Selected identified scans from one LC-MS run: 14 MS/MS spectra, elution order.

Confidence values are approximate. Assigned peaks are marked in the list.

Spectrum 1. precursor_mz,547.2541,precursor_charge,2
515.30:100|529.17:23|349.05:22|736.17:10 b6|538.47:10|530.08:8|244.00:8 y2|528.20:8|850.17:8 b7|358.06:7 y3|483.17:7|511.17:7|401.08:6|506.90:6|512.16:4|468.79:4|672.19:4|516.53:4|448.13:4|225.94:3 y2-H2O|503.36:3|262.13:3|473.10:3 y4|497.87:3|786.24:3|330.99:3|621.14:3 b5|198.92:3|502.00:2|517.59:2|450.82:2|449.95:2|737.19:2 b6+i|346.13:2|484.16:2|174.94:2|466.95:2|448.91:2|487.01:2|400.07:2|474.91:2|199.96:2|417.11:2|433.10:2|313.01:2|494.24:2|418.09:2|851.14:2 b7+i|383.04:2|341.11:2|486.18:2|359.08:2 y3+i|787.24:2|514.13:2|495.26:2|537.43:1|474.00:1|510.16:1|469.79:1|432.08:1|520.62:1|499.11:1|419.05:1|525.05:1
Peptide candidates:
1) STM(+15.99)REDNPK [good]
Calculated mass: 1092.4870 Da | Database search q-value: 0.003 | Observed mass: 1092.494 Da | Order taken from the database: S1-E5, P8-K9

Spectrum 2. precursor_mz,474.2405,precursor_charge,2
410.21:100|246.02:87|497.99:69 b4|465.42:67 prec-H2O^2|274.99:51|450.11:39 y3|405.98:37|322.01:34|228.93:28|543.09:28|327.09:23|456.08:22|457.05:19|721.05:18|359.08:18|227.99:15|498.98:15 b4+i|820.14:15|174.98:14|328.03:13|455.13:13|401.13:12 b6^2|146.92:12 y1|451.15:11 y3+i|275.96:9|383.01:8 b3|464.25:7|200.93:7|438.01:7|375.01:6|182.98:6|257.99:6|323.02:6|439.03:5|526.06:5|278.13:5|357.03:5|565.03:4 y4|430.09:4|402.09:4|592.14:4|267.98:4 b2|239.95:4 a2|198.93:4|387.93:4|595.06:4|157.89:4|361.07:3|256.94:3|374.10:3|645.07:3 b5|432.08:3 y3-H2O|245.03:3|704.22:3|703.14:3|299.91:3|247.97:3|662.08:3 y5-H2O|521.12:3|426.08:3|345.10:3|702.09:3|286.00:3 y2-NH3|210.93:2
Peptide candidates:
1) (-17.03)-QRDDFRK [good]
Calculated mass: 946.4621 Da | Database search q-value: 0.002 | Observed mass: 946.466 Da | Order taken from the database: Q1-R2

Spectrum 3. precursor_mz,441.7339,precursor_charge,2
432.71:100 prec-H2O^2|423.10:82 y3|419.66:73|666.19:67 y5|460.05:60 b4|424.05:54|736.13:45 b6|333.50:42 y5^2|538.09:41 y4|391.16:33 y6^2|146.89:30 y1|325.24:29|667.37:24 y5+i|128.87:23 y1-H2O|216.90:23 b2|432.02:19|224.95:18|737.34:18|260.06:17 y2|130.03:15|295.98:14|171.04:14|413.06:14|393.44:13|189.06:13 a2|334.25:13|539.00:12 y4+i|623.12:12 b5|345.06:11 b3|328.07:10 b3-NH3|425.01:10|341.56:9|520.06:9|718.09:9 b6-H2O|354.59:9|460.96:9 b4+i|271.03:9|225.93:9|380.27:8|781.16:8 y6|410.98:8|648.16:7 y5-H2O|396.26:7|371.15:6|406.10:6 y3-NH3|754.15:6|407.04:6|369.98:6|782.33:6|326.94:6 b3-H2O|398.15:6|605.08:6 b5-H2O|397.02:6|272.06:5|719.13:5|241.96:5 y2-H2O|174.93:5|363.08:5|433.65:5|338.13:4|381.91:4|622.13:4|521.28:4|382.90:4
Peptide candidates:
1) TDKDYLK [firm]
Calculated mass: 881.4494 Da | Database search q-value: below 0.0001 | Observed mass: 881.453 Da | Order taken from the database: none

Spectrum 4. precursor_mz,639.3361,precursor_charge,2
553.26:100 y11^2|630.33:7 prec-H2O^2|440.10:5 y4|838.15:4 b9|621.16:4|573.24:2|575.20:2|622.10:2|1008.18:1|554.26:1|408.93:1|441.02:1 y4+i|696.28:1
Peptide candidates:
1) ATPPQSGAQPPAR [good]
Calculated mass: 1276.6524 Da | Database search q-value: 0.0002 | Observed mass: 1276.658 Da | Order taken from the database: A1-T2, P3-Q9, P10-R13

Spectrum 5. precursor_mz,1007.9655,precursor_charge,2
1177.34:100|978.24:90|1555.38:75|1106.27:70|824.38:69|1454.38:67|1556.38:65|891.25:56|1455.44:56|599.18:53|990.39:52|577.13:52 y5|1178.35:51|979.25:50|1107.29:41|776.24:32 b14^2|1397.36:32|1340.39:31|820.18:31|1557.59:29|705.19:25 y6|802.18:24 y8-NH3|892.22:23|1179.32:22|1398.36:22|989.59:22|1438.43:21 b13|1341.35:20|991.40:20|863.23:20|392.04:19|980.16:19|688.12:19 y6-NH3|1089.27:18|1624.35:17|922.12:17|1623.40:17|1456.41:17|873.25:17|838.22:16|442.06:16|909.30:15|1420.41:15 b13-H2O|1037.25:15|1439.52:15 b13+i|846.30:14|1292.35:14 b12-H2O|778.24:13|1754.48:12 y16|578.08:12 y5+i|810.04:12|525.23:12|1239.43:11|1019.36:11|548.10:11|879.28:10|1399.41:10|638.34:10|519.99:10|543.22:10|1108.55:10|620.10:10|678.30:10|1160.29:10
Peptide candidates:
1) (+42.01)-MSFNAKDMTQGGQIASMR [good]
Calculated mass: 2013.9071 Da | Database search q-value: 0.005 | Observed mass: 2013.916 Da | Order taken from the database: M1-S2, F3-G12, A15-R18

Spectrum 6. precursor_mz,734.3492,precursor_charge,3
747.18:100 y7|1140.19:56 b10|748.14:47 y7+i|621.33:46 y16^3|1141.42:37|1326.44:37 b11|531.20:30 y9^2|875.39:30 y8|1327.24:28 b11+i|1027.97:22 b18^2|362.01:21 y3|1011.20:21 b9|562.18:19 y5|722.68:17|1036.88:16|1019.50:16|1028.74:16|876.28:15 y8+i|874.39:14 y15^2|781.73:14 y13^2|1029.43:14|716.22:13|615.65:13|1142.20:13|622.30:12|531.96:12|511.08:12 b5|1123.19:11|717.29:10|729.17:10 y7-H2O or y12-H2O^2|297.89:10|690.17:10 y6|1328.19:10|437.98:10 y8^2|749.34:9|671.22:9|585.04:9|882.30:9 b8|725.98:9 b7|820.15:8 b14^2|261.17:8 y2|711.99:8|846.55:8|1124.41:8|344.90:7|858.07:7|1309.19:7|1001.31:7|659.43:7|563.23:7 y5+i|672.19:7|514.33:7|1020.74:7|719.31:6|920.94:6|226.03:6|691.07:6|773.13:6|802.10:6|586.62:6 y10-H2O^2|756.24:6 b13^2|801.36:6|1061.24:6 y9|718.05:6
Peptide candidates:
1) (-17.03)-QLDNGQSREEWKGQAETNK [firm]
Calculated mass: 2200.0145 Da | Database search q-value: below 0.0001 | Observed mass: 2200.026 Da | Order taken from the database: Q1-D3, A15-E16

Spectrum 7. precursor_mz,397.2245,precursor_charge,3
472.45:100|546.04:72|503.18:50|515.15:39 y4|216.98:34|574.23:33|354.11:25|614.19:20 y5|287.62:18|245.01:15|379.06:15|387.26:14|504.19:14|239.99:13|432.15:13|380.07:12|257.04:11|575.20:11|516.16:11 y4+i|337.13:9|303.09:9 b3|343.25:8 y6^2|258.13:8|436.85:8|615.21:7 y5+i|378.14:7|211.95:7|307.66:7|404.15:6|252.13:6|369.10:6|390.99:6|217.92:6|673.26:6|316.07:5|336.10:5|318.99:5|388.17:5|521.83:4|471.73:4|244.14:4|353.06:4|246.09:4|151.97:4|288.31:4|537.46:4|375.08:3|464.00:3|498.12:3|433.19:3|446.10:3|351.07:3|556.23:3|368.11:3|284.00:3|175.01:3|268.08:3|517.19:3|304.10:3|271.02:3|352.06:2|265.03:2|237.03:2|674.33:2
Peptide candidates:
1) SQSDSAVVRIK [good]
Calculated mass: 1188.6463 Da | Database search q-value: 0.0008 | Observed mass: 1188.652 Da | Order taken from the database: S1-S3, D4-S5, V8-K11

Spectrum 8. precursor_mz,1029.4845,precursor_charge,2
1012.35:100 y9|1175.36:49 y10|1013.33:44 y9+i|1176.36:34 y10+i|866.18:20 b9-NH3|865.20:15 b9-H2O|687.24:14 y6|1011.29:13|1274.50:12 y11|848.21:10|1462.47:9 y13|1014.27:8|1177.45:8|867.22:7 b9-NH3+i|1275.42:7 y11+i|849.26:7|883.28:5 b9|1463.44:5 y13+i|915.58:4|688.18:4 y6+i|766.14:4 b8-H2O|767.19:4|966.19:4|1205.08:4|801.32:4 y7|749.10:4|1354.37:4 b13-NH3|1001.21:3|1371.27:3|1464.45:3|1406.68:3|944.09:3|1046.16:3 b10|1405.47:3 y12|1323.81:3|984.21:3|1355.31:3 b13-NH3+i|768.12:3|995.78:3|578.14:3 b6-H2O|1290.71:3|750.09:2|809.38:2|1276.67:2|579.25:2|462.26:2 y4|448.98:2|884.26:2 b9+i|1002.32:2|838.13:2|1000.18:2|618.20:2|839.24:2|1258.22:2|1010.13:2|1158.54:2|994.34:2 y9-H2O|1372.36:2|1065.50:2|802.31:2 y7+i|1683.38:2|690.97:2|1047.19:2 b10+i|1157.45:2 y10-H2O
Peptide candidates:
1) GNGFGYGMVYPNNPQSVTR [firm]
Calculated mass: 2056.9425 Da | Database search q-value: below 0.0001 | Observed mass: 2056.954 Da | Order taken from the database: G1-Y6, P11-N12, P14-Q15, S16-R19

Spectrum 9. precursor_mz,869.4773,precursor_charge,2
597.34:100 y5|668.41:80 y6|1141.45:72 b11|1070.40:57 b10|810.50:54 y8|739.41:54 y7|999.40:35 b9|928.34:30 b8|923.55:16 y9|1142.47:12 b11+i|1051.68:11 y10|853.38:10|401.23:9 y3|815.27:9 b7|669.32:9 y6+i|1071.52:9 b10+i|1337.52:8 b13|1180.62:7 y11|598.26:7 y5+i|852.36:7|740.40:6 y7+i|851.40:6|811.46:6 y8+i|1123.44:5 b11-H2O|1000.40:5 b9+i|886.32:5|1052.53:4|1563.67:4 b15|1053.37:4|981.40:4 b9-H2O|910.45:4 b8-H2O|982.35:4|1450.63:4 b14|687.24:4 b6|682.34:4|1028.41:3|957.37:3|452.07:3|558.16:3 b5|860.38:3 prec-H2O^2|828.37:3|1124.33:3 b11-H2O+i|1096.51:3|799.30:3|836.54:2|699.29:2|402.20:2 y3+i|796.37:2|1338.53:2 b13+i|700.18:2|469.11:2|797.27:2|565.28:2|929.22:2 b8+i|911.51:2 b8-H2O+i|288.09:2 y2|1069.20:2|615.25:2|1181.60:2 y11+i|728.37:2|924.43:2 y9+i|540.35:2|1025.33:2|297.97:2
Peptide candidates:
1) AEIDEEQLAAAPVIIR [firm]
Calculated mass: 1736.9309 Da | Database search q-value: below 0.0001 | Observed mass: 1736.940 Da | Order taken from the database: A1-E5, P12-V13

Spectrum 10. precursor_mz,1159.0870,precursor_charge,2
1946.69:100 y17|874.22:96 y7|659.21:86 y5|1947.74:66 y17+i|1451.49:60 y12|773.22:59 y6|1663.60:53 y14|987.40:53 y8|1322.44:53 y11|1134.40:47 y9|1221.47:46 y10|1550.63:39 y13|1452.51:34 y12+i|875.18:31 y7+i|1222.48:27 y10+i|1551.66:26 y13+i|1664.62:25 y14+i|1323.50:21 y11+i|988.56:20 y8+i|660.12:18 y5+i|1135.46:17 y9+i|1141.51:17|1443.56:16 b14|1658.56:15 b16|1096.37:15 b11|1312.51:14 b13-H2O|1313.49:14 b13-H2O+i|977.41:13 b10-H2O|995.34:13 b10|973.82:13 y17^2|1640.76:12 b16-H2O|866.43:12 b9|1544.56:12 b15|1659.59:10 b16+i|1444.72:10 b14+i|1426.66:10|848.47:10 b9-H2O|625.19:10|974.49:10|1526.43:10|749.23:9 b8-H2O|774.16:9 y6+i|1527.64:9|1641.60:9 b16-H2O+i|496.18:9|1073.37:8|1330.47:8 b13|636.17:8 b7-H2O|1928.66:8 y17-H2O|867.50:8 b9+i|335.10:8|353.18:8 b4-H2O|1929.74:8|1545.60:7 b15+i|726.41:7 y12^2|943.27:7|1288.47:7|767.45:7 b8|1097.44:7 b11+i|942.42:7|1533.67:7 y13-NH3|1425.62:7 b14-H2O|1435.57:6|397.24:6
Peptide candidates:
1) SPSVPSVLVETSFITNPEEER [firm]
Calculated mass: 2316.1485 Da | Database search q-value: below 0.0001 | Observed mass: 2316.159 Da | Order taken from the database: S1-V4, P5-V7, P17-R21

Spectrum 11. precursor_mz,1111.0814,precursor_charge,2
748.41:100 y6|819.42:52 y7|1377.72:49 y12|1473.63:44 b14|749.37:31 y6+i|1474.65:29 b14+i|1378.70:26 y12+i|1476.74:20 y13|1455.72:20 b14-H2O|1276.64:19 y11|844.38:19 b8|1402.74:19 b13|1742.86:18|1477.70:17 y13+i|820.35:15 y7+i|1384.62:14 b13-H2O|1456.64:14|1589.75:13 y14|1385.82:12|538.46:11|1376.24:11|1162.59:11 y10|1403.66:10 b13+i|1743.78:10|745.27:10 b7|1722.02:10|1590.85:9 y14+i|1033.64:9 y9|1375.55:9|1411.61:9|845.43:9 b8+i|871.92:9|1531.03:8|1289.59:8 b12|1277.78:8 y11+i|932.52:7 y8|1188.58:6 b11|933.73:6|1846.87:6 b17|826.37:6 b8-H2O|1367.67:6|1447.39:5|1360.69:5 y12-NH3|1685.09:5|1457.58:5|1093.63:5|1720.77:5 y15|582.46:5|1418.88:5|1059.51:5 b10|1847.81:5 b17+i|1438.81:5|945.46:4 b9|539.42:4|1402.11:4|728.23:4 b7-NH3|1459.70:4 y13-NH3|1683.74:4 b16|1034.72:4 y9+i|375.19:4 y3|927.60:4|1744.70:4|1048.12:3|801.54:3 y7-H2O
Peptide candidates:
1) SGEQVMLVTNETLAPLYLDK [firm]
Calculated mass: 2220.1348 Da | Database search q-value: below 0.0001 | Observed mass: 2220.148 Da | Order taken from the database: S1-V5, P15-L16, L18-K20

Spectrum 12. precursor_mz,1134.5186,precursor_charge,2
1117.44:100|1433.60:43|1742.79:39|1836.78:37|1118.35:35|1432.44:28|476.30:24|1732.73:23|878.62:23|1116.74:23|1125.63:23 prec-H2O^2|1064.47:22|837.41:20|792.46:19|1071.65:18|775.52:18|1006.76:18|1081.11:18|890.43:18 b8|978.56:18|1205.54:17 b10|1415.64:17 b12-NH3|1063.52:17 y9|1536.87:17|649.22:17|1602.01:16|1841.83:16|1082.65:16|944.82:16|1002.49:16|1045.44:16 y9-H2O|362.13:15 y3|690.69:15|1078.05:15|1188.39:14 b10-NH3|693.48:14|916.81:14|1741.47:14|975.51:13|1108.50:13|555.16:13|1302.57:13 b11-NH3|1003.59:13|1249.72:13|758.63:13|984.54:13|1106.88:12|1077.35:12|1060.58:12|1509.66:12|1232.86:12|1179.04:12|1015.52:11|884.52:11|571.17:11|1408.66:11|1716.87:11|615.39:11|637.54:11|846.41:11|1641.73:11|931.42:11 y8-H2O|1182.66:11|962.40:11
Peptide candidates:
1) DQALVTDM(+15.99)WENLFQQASQQ [good]
Calculated mass: 2267.0165 Da | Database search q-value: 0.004 | Observed mass: 2267.023 Da | Order taken from the database: D1-M8, W9-E10, N11-A16, S17-Q19

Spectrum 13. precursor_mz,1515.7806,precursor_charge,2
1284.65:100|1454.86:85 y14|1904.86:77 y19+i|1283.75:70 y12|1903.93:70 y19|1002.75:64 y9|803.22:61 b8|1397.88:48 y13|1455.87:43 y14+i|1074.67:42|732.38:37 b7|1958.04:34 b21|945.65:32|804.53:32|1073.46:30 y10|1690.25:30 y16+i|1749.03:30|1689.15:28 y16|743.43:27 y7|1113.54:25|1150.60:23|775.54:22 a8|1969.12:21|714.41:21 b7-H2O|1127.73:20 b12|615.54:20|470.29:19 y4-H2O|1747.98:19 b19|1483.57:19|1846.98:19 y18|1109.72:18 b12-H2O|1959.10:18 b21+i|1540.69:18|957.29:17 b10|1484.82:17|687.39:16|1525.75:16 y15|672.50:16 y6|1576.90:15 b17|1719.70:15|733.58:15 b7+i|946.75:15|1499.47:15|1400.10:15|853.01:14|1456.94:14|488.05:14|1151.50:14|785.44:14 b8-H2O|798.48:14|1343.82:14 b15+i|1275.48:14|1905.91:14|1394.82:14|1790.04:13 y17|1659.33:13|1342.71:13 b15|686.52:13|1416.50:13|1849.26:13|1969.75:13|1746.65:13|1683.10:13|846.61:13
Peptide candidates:
1) AEVM(+15.99)DAVAPGGLGGTYAGNPIAC(+57.02)VAALEVLK [firm]
Calculated mass: 3029.5202 Da | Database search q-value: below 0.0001 | Observed mass: 3029.547 Da | Order taken from the database: A1-V7, P9-G10, G11-L12, P20-I21, C23-V24, A26-K31

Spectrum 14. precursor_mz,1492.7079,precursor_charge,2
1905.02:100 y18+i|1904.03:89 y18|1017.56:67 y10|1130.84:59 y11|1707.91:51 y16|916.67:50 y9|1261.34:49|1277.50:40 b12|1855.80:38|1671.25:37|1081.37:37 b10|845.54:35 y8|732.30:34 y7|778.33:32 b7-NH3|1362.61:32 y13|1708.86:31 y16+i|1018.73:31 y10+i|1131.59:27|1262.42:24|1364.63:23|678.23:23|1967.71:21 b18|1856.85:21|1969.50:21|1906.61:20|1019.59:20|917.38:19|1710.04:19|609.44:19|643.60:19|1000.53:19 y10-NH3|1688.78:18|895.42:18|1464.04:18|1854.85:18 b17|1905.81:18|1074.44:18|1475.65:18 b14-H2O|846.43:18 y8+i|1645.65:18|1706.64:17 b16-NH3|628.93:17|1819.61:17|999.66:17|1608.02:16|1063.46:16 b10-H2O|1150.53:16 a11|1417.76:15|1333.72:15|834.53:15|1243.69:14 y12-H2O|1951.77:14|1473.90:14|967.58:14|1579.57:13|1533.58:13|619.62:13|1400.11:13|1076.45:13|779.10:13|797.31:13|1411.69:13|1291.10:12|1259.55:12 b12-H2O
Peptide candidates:
1) ADNSM(+15.99)FIGNDPVTDETMITALNALTEGK [good]
Calculated mass: 2983.3791 Da | Observed mass: 2983.401 Da | Order taken from the database: A1-D10, P11-V12, T13-E15, T16-M17, N22-K28

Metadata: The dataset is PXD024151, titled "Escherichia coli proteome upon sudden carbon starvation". Sample from Escherichia coli. The study compares the proteome of Escherichia coli in exponential growth in LB with cells that were suddenly shifted to carbon-free M9 salts for 4 hours. Each condition has two biological replicates, analysed label-free. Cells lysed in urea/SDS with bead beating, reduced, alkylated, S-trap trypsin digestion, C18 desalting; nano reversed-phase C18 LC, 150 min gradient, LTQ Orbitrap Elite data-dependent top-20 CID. Experimental condition: material: cells. Protease for the digest: trypsin. Instrument: LTQ Orbitrap Elite (fragmentation by CID). Low-resolution MS/MS; allow 0.5 m/z on fragment masses.